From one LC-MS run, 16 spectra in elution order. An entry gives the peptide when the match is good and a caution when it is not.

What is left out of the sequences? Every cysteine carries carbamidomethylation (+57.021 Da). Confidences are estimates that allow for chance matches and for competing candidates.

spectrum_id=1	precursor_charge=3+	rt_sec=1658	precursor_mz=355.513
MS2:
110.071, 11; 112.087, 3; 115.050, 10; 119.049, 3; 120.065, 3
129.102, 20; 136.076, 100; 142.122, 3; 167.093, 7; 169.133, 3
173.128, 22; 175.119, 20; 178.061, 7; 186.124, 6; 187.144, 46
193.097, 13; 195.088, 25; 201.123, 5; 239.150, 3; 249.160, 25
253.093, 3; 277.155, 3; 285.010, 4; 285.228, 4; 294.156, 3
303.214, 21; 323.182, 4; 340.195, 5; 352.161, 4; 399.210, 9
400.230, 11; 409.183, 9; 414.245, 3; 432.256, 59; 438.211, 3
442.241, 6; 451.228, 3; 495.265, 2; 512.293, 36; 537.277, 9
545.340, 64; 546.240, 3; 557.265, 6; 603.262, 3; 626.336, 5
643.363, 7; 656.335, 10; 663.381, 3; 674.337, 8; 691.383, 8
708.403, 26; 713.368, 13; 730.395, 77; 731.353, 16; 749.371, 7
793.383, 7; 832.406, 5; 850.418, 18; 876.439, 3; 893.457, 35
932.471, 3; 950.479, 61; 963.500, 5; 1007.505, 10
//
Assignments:
* 175.119 = y1 +R
* 400.230 = y3 +PQ
* 643.363 = y5 +SR
* 730.395 = y6 +S
* 893.457 = y7 +Y
* 950.479 = y8 +G
* 1007.505 = y9 +G
* 115.050 = b2 +GG
* 626.336 = y5-17
* 713.368 = y6-17
* 876.439 = y7-17
* 932.471 = y8-18
* 112.087 = R-17 immonium
* 136.076 = Y immonium
Candidate: GGGYSSRPQR (prob. 0.99)
Bond coverage: 7 of 9 | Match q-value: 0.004 | Peptide ends: one end was not made by the enzyme

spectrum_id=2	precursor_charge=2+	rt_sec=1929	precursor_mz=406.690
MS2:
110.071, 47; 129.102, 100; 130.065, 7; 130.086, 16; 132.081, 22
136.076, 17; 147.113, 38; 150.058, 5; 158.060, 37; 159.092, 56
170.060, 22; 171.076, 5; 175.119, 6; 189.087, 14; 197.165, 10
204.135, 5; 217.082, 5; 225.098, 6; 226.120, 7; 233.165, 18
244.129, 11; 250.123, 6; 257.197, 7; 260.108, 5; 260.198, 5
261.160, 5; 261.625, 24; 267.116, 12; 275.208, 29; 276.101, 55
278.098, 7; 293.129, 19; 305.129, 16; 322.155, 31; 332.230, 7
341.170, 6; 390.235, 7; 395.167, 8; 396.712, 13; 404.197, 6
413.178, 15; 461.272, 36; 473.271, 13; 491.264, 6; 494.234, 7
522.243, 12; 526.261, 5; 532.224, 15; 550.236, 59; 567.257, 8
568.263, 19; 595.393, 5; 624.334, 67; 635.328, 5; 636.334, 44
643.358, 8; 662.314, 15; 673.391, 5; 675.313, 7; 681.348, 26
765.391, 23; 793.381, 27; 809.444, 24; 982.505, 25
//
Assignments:
* 150.058 = y1 +M
* 675.313 = y6
* 225.098 = b2 +HS
* 413.178 = b4 +TS
* 550.236 = b5 +H
* 395.167 = b4-18
* 532.224 = b5-18
* 522.243 = a5
* 110.071 = H immonium
Candidate: HSTSHLM (prob. 0.65)

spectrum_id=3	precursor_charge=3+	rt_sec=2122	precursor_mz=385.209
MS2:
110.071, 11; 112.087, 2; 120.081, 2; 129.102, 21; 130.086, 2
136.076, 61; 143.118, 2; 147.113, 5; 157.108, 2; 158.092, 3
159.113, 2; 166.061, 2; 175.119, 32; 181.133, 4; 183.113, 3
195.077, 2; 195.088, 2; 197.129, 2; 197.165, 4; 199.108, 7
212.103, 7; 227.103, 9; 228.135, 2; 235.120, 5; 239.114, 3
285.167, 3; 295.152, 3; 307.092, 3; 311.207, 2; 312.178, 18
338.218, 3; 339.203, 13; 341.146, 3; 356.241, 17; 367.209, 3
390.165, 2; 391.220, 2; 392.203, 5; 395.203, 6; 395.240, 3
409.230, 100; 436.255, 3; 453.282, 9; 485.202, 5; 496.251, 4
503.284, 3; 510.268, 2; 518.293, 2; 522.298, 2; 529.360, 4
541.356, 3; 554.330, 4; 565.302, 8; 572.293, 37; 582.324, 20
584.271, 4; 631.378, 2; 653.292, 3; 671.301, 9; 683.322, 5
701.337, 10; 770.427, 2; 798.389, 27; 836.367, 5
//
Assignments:
* 175.119 = y1 +R
* 312.178 = y2 +H
* 409.230 = y3 +P
* 572.293 = y4 +Y
* 701.337 = y5 +E
* 798.389 = y6 +P
* 453.282 = b4
* 582.324 = b5 +E
* 157.108 = y1-18
* 158.092 = y1-17
* 295.152 = y2-17
* 391.220 = y3-18
* 392.203 = y3-17
* 683.322 = y5-18
* 338.218 = b3-18
* 339.203 = b3-17
* 436.255 = b4-17
* 565.302 = b5-17
* 554.330 = a5
* 199.108 = internal PE-28
* 212.103 = internal NP
* 227.103 = internal PE
* 228.135 = internal IN
* 235.120 = internal PH
* 341.146 = internal NPE
* 390.165 = internal PEY
* 110.071 = H immonium
* 112.087 = R-17 immonium
* 136.076 = Y immonium
Candidate: KINPEYPHR (prob. 0.99)
Bond coverage: 6 of 8 | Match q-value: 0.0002 | Peptide ends: one end was not made by the enzyme

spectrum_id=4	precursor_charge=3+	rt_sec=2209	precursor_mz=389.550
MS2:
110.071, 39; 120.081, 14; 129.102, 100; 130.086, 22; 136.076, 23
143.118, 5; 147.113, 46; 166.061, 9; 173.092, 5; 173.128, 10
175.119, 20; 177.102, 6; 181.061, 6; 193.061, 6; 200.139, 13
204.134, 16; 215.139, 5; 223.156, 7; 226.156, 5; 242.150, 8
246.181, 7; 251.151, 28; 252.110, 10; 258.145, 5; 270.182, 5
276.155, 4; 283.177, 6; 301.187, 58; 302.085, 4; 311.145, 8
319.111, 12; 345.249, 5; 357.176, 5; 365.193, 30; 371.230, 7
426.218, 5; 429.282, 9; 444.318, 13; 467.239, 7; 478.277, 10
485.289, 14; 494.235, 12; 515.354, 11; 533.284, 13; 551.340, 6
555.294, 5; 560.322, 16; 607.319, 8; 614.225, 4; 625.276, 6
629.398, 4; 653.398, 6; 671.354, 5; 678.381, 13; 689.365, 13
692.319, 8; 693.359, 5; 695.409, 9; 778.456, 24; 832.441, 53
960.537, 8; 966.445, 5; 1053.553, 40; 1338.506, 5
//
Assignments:
* 147.113 = y1 +K
* 204.134 = y2 +G
* 301.187 = y3 +P
* 429.282 = y4 +K
* 560.322 = y5 +M
* 689.365 = y6 +E
* 1053.553 = y9 +HNI
* 251.151 = b2 +LH
* 365.193 = b3 +N
* 478.277 = b4 +I
* 607.319 = b5 +E
* 129.102 = y1-18
* 130.086 = y1-17
* 283.177 = y3-18
* 671.354 = y6-18
* 223.156 = a2
* 357.176 = internal NIE
* 494.235 = internal HNIE
* 110.071 = H immonium
Candidate: LHNIEMKPGK (prob. 0.99)
Bond coverage: 9 of 9 | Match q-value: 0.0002 | Peptide ends: one end was not made by the enzyme

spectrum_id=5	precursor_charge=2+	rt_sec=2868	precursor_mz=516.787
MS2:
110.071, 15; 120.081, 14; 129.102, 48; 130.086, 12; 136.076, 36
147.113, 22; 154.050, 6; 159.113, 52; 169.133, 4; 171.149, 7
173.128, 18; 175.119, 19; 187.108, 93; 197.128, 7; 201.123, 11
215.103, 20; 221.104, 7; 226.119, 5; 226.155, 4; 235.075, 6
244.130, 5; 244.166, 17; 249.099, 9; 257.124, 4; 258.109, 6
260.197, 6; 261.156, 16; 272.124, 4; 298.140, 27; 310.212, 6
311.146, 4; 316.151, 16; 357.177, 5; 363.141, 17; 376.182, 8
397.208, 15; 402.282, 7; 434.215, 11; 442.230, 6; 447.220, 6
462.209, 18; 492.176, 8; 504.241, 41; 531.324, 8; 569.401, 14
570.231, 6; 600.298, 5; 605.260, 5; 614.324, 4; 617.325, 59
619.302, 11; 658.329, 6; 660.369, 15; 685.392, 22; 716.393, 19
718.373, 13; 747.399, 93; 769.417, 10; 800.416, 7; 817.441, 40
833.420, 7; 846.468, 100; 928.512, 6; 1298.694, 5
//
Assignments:
* 147.113 = y1 +K
* 402.282 = y3 +VR
* 531.324 = y4 +E
* 660.369 = y5 +E
* 747.399 = y6 +S
* 846.468 = y7 +V
* 187.108 = b2 +SV
* 129.102 = y1-18
* 130.086 = y1-17
* 928.512 = y8-17
* 159.113 = a2
* 298.140 = internal VSE-18
* 316.151 = internal VSE
Candidate: SVVSEEVRK (prob. 0.99)
Bond coverage: 6 of 8 | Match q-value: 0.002 | Peptide ends: one end was not made by the enzyme

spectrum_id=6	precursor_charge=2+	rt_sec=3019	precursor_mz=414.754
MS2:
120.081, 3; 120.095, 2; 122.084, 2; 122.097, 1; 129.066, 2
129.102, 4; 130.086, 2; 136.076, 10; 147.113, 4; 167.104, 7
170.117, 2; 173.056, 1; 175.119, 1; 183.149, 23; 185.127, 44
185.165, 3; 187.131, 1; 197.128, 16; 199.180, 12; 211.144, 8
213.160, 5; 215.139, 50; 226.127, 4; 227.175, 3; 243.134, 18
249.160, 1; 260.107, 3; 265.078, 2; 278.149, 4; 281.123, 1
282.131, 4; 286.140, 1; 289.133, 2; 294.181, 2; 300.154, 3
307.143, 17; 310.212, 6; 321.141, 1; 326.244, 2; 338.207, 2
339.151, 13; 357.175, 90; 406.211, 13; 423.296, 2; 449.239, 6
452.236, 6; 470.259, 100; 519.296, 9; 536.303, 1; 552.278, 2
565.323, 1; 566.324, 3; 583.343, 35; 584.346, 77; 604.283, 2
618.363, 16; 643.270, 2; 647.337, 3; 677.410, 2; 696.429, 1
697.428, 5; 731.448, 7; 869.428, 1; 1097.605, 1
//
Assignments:
* 147.113 = y1 +K
* 307.143 = y2 +C
* 406.211 = y3 +V
* 519.296 = y4 +I
* 618.363 = y5 +V
* 731.448 = y6 +I
* 211.144 = b2 +PI
* 310.212 = b3 +V
* 423.296 = b4 +I
* 129.102 = y1-18
* 130.086 = y1-17
* 289.133 = y2-18
* 183.149 = a2
Candidate: PIVIVCK (prob. 0.99)
Bond coverage: 6 of 6 | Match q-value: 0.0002 | Peptide ends: one end was not made by the enzyme

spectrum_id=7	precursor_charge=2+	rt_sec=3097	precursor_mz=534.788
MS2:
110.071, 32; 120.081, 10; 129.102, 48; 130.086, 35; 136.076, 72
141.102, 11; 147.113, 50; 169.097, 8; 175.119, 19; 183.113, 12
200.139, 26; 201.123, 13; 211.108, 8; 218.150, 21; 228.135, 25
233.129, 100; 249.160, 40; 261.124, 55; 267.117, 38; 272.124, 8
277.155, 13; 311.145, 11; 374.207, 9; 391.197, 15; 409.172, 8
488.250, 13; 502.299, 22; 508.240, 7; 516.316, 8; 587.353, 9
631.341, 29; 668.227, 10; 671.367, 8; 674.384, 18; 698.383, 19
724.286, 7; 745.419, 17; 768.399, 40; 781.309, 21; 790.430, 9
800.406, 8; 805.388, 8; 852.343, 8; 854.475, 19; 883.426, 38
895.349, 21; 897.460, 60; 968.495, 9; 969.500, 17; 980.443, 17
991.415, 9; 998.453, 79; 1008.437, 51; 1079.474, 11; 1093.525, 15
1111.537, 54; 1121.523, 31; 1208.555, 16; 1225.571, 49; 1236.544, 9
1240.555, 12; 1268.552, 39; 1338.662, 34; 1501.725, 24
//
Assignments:
* 147.113 = y1 +K
* 698.383 = y6
* 854.475 = y8 +GV
* 969.500 = y9 +D
* 272.124 = b3 +VDG
* 129.102 = y1-18
* 130.086 = y1-17
* 110.071 = H immonium
Candidate: VDGVEITAHK (prob. 0.80) or VDGVEITHAK (prob. 0.05)

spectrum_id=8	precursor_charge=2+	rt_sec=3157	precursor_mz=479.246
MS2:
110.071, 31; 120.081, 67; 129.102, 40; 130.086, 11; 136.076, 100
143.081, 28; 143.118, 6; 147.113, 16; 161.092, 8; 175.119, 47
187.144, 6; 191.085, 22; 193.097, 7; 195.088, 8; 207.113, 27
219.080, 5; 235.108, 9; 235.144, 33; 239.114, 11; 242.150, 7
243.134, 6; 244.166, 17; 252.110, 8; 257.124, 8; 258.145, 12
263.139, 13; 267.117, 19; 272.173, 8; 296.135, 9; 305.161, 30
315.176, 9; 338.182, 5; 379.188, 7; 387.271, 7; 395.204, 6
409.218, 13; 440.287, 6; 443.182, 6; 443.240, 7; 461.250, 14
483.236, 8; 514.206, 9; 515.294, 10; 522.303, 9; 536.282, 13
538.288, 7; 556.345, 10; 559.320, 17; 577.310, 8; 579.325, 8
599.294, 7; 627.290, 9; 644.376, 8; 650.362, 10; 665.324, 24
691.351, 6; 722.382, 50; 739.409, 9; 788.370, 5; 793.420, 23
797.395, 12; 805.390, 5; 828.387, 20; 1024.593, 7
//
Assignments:
* 161.092 = y2 +AA
* 739.409 = y8
* 219.080 = b2 +SM
* 514.206 = b5 +TGH
* 627.290 = b6 +L
* 797.395 = b8 +LG
* 143.081 = y2-18
* 191.085 = a2
* 599.294 = a6
* 110.071 = H immonium
Candidate: SMTGHLLGAA (prob. 0.50)

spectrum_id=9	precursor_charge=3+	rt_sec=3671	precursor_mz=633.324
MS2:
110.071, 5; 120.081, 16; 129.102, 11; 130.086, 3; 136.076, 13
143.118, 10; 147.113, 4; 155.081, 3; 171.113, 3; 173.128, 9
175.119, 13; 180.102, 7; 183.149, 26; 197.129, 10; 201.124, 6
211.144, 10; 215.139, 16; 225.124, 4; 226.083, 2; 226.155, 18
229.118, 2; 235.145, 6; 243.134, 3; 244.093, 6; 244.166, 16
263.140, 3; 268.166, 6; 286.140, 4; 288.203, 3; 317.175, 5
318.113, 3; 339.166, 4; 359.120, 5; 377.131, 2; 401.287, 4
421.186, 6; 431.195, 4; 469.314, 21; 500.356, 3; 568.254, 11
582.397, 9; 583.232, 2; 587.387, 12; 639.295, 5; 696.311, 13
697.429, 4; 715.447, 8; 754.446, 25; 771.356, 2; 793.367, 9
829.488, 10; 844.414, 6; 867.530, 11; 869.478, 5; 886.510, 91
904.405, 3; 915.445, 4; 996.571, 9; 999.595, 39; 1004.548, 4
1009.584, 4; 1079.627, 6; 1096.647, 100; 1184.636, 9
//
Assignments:
* 147.113 = y1 +K
* 244.166 = y2 +P
* 469.314 = y4 +PK
* 582.397 = y5 +I
* 697.429 = y6 +D
* 754.446 = y7 +G
* 867.530 = y8 +I
* 996.571 = y9 +E
* 1184.636 = y11 +GM
* 243.134 = b2 +EL
* 771.356 = b7
* 129.102 = y1-18
* 130.086 = y1-17
* 226.155 = y2-18
* 225.124 = b2-18
* 339.166 = b3-18
* 583.232 = b5-18
* 215.139 = a2
* 286.140 = internal DLG
* 318.113 = internal GME
* 359.120 = internal NED
* 431.195 = internal LGME
Candidate: ELNEDLGMEIGDIPKPK (prob. 0.99)
Bond coverage: 11 of 16 | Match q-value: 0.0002 | Peptide ends: one end was not made by the enzyme

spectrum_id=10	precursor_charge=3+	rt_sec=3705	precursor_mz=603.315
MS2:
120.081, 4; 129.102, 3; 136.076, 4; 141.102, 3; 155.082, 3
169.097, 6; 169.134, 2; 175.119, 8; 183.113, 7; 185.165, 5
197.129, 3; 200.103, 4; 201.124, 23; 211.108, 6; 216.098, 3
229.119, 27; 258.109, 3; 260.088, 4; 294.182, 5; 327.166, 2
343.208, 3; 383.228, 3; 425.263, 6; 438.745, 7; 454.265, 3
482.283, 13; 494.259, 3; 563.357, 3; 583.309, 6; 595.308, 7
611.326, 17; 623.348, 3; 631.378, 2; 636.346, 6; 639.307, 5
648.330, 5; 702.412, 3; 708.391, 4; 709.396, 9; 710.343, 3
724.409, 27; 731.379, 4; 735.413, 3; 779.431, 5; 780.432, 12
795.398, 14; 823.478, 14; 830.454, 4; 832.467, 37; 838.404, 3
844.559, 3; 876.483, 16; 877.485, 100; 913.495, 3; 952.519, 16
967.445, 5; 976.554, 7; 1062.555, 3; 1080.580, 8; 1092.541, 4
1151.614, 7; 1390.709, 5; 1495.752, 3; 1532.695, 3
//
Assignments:
* 175.119 = y1 +R
* 425.263 = y3 +HL
* 482.283 = y4 +G
* 611.326 = y5 +E
* 724.409 = y6 +L
* 823.478 = y7 +V
* 952.519 = y8 +E
* 1080.580 = y9 +Q
* 1151.614 = y10 +A
* 1495.752 = y13 +SQE
* 200.103 = b2 +QA
* 1390.709 = y12-18
* 639.307 = b6-18
* 710.343 = b7-18
* 838.404 = b8-18
* 967.445 = b9-18
Candidate: QALSQEAQEVLEGHLR (prob. 0.99)
Bond coverage: 11 of 15 | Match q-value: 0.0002 | Peptide ends: one end was not made by the enzyme

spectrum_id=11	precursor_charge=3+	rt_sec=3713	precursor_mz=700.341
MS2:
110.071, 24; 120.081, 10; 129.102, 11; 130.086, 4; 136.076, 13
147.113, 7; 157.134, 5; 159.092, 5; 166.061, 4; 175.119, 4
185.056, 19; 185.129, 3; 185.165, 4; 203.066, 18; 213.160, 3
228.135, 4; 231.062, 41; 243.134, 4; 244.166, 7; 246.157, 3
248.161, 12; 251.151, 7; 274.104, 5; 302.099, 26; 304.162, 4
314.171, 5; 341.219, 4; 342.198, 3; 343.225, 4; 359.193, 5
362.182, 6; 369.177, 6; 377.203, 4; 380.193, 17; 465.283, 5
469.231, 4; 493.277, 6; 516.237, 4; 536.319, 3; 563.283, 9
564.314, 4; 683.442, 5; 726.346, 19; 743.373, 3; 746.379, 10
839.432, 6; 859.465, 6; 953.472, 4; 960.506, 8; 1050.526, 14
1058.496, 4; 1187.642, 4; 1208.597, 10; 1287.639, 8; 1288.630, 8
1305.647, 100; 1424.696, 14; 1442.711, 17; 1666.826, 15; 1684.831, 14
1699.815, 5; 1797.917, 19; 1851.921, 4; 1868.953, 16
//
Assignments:
* 147.113 = y1 +K
* 248.161 = y2 +T
* 377.203 = y3 +E
* 563.283 = y4 +W
* 726.346 = y5 +Y
* 839.432 = y6 +I
* 953.472 = y7 +N
* 1050.526 = y8 +P
* 1208.597 = y10 +GT
* 1305.647 = y11 +P
* 1442.711 = y12 +H
* 1684.831 = y14 +EI
* 1797.917 = y15 +I
* 1868.953 = y16 +A
* 231.062 = b2 +DD
* 302.099 = b3 +A
* 129.102 = y1-18
* 130.086 = y1-17
* 359.193 = y3-18
* 1287.639 = y11-18
* 1288.630 = y11-17
* 1424.696 = y12-18
* 1666.826 = y14-18
* 1851.921 = y16-17
* 203.066 = a2
* 274.104 = a3
* 157.134 = internal AI-28
* 185.129 = internal AI
* 228.135 = internal NI
* 243.134 = internal IE
* 251.151 = internal IH
* 314.171 = internal AIE
* 362.182 = internal EIH-18
* 380.193 = internal EIH
* 493.277 = internal IEIH
* 110.071 = H immonium
* 136.076 = Y immonium
* 159.092 = W immonium
Candidate: DDAIEIHPGTPNIYWETK (prob. 0.99)
Bond coverage: 14 of 17 | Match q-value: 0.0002 | Peptide ends: one end was not made by the enzyme

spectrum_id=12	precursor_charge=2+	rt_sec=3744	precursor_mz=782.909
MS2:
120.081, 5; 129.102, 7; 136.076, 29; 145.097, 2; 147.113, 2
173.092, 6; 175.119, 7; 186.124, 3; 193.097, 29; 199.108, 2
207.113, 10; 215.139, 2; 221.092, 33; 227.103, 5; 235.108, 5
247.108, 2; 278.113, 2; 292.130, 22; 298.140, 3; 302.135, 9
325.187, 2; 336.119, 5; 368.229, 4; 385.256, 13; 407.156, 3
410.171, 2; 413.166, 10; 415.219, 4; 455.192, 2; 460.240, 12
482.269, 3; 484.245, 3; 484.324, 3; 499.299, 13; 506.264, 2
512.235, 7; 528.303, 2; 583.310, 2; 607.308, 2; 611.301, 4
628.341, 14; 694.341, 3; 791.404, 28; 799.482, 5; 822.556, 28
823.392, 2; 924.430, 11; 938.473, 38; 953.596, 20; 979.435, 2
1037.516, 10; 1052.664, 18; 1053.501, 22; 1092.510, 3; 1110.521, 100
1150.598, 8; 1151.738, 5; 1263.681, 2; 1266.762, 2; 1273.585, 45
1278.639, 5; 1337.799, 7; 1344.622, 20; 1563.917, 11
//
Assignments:
* 147.113 = y1 +K
* 460.240 = y4 +PSE
* 607.308 = y5 +F
* 694.341 = y6 +S
* 924.430 = y8 +TE
* 1037.516 = y9 +I
* 1150.598 = y10 +L
* 1263.681 = y11 +I
* 173.092 = b2 +TA
* 302.135 = b3 +E
* 415.219 = b4 +I
* 528.303 = b5 +L
* 129.102 = y1-18
* 145.097 = a2
* 120.081 = F immonium
Candidate: TAEILITESFPSEK (prob. 0.90)
Bond coverage: 9 of 13 | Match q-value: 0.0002 | Peptide ends: one end was not made by the enzyme

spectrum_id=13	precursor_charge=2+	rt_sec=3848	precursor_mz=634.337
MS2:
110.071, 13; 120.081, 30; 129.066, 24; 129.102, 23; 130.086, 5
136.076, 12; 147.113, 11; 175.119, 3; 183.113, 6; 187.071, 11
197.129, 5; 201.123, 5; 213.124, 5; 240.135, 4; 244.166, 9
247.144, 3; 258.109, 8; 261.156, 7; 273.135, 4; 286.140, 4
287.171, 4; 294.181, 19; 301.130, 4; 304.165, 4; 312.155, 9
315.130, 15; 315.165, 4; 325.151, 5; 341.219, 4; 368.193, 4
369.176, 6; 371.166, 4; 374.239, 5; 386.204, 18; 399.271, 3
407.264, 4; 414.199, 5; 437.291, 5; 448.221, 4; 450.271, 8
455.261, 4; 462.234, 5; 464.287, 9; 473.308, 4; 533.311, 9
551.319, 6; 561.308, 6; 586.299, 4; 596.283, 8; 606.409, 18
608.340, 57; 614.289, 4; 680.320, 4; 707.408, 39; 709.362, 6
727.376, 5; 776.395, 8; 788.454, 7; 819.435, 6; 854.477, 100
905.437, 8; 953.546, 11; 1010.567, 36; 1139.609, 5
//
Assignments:
* 147.113 = y1 +K
* 294.181 = y2 +F
* 407.264 = y3 +I
* 464.287 = y4 +G
* 551.319 = y5 +S
* 608.340 = y6 +G
* 707.408 = y7 +V
* 854.477 = y8 +F
* 953.546 = y9 +V
* 1010.567 = y10 +G
* 1139.609 = y11 +E
* 129.066 = b2 +GA
* 258.109 = b3 +E
* 315.130 = b4 +G
* 414.199 = b5 +V
* 129.102 = y1-18
* 130.086 = y1-17
* 533.311 = y5-18
* 561.308 = y11-18^2+
* 386.204 = a5
* 187.071 = internal EG
* 247.144 = internal VF
* 286.140 = internal EGV
* 304.165 = internal GVF
* 315.165 = internal GSGI
* 120.081 = F immonium
Candidate: GAEGVFVGSGIFK (prob. 0.99)
Bond coverage: 11 of 12 | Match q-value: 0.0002 | Peptide ends: one end was not made by the enzyme

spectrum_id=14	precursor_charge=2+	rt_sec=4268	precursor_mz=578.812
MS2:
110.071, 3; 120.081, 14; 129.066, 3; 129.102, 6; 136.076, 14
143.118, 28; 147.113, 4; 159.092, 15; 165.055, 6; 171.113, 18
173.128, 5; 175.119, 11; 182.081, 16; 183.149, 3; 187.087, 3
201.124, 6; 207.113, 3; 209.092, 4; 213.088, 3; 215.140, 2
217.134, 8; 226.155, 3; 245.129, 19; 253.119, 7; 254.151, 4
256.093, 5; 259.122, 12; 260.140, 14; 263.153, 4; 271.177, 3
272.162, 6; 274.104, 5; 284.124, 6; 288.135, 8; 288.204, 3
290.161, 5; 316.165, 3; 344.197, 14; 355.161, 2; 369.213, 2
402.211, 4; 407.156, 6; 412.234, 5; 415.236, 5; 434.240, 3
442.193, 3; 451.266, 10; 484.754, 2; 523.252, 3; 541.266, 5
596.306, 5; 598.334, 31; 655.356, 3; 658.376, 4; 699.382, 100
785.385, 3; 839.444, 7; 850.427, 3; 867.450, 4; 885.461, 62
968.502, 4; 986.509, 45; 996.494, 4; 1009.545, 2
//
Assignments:
* 175.119 = y1 +R
* 288.204 = y2 +L
* 451.266 = y3 +Y
* 598.334 = y4 +F
* 699.382 = y5 +T
* 885.461 = y6 +W
* 986.509 = y7 +T
* 171.113 = b2 +GL
* 272.162 = b3 +T
* 271.177 = y2-17
* 434.240 = y3-17
* 867.450 = y6-18
* 968.502 = y7-18
* 484.754 = y7-18^2+
* 254.151 = b3-18
* 143.118 = a2
* 215.140 = internal LT
* 260.140 = internal TW-28
* 288.135 = internal TW
* 120.081 = F immonium
* 136.076 = Y immonium
* 159.092 = W immonium
Candidate: GLTWTFYLR (prob. 0.99)
Bond coverage: 7 of 8 | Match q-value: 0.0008 | Peptide ends: one end was not made by the enzyme

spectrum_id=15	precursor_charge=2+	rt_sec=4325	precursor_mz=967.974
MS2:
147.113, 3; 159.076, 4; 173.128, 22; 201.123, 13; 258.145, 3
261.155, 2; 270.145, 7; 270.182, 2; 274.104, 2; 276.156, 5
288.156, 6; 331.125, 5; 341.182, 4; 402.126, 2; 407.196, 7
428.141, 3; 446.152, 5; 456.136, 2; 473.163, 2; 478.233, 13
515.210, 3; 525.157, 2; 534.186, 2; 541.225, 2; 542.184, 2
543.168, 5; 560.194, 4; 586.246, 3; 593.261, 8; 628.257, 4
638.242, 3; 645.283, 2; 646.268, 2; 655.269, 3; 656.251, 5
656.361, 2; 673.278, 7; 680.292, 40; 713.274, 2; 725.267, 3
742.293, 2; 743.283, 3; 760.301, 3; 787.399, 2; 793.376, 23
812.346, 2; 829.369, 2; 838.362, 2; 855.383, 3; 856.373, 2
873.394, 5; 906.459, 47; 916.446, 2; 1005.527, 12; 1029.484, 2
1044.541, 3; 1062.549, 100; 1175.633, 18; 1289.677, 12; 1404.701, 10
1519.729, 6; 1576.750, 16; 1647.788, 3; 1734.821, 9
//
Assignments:
* 147.113 = y1 +K
* 276.156 = y2 +E
* 407.196 = y3 +M
* 478.233 = y4 +A
* 593.261 = y5 +D
* 680.292 = y6 +S
* 793.376 = y7 +I
* 906.459 = y8 +L
* 1005.527 = y9 +V
* 1062.549 = y10 +G
* 1175.633 = y11 +I
* 1289.677 = y12 +N
* 1404.701 = y13 +D
* 1519.729 = y14 +D
* 1576.750 = y15 +G
* 1647.788 = y16 +A
* 1734.821 = y17 +S
* 201.123 = b2 +SI
* 288.156 = b3 +S
* 646.268 = b7
* 873.394 = b9 +NI
* 1029.484 = b11 +GV
* 258.145 = y2-18
* 1044.541 = y10-18
* 270.145 = b3-18
* 341.182 = b4-18
* 628.257 = b7-18
* 742.293 = b8-18
* 743.283 = b8-17
* 855.383 = b9-18
* 856.373 = b9-17
* 173.128 = a2
* 159.076 = internal SA
* 270.182 = internal IGV
* 274.104 = internal SDA
* 331.125 = internal SAGD
* 402.126 = internal GDDN
Candidate: SISAGDDNIGVLISDAMEK (prob. 0.99)
Bond coverage: 17 of 18 | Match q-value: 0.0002 | Peptide ends: one end was not made by the enzyme

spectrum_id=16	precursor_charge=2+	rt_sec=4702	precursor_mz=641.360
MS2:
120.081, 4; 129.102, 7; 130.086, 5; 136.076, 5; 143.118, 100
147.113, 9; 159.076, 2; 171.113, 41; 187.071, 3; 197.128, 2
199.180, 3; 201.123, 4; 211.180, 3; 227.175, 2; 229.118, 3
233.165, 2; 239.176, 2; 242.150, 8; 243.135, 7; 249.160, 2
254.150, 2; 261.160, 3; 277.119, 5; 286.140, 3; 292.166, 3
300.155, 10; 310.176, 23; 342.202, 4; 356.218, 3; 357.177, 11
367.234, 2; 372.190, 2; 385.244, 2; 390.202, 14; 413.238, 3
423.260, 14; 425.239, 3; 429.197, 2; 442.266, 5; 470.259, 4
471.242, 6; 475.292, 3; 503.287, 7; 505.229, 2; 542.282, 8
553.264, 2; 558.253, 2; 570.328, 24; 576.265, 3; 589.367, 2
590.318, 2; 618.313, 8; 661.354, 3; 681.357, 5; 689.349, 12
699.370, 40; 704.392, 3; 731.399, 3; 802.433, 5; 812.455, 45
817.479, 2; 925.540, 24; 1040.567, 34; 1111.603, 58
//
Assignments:
* 147.113 = y1 +K
* 310.176 = y2 +Y
* 423.260 = y3 +L
* 570.328 = y4 +F
* 699.370 = y5 +E
* 812.455 = y6 +I
* 925.540 = y7 +L
* 1040.567 = y8 +D
* 1111.603 = y9 +A
* 171.113 = b2 +GI
* 242.150 = b3 +A
* 357.177 = b4 +D
* 470.259 = b5 +L
* 129.102 = y1-18
* 130.086 = y1-17
* 292.166 = y2-18
* 681.357 = y5-18
* 143.118 = a2
* 442.266 = a5
* 159.076 = internal AD-28
* 187.071 = internal AD
* 199.180 = internal LI-28
* 201.123 = internal DL-28
* 227.175 = internal LI
* 229.118 = internal DL
* 233.165 = internal FL-28
* 243.135 = internal IE
* 261.160 = internal FL
* 277.119 = internal EF
* 300.155 = internal IAD
* 342.202 = internal DLI
* 356.218 = internal LIE
* 372.190 = internal IEF-18
* 390.202 = internal IEF
* 413.238 = internal IADL
* 471.242 = internal DLIE
* 503.287 = internal LIEF
* 553.264 = internal EFLY
* 120.081 = F immonium
* 136.076 = Y immonium
Candidate: GIADLIEFLYK (prob. 0.99)
Bond coverage: 9 of 10 | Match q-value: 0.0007 | Peptide ends: one end was not made by the enzyme

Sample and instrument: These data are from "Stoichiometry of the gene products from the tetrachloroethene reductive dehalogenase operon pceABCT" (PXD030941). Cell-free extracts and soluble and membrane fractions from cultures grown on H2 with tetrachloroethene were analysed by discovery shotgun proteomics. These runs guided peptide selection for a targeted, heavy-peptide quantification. Proteins were cut into peptides with trypsin. Run on Orbitrap Exploris 480.